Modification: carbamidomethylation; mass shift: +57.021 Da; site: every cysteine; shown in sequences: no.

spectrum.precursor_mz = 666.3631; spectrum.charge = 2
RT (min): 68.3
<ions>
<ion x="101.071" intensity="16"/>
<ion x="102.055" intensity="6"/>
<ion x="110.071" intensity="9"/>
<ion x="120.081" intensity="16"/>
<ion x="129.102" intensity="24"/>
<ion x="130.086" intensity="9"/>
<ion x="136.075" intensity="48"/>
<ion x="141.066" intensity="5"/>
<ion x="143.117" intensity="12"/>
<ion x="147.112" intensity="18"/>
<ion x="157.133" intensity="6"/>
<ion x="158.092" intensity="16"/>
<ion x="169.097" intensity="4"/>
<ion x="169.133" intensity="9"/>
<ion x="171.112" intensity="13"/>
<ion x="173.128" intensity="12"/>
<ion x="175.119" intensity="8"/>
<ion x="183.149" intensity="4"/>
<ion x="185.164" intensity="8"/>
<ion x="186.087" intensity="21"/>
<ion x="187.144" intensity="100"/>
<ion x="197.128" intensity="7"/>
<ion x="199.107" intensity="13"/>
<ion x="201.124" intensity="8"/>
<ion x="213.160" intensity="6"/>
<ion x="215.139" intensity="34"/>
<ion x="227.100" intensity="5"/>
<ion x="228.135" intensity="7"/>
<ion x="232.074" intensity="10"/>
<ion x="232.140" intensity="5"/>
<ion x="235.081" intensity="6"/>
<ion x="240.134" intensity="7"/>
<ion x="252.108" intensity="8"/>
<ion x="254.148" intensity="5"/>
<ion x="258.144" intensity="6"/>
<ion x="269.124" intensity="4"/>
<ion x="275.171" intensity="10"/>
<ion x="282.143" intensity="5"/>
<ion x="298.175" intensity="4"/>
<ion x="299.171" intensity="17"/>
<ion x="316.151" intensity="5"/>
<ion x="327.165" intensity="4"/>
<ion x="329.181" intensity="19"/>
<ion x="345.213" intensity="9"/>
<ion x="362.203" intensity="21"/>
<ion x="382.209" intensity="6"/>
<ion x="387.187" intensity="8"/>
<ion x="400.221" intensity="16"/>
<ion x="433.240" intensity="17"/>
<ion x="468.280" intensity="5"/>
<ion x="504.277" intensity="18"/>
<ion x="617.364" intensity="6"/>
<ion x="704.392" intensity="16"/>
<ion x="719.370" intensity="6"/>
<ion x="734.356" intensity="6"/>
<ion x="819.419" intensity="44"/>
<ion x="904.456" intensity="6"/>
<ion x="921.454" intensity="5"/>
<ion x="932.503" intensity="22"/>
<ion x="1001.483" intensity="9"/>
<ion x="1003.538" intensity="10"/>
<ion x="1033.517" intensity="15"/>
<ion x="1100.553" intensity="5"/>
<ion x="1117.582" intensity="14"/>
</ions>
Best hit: TLNAIDSLAASGAK 0.99
Modified residues: none
Mass error: +1.8 ppm
Backbone bonds with an ion: 11 of 13
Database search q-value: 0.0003
Observed mass: 1330.712 Da
Residues whose order the peaks leave open: T1-L2, G12-A13
Peaks accounted for:
m/z 147.112: y1
m/z 275.171: y3
m/z 362.203: y4
m/z 433.240: y5
m/z 504.277: y6
m/z 617.364: y7
m/z 704.392: y8
m/z 819.419: y9
m/z 932.503: y10
m/z 1003.538: y11
m/z 1117.582: y12
m/z 215.139: b2
m/z 329.181: b3
m/z 400.221: b4
m/z 129.102: y1-H2O
m/z 130.086: y1-NH3
m/z 201.124: y2-NH3
m/z 258.144: y3-NH3
m/z 1100.553: y12-NH3
m/z 197.128: b2-H2O
m/z 382.209: b4-H2O
m/z 187.144: a2
m/z 158.092: internal NA-CO
m/z 186.087: internal NA
m/z 228.135: internal LN
m/z 299.171: internal LNA
m/z 316.151: internal IDS
m/z 387.187: internal AIDS

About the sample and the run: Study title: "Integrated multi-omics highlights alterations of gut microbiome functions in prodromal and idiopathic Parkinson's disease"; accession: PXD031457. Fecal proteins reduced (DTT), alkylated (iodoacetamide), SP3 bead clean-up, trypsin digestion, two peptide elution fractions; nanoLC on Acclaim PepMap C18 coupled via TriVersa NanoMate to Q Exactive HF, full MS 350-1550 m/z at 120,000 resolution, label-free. Conditions of this sample: organism: human gut metagenome; material: feces. Proteins were subjected to digestion with trypsin. Data acquired on Q Exactive HF.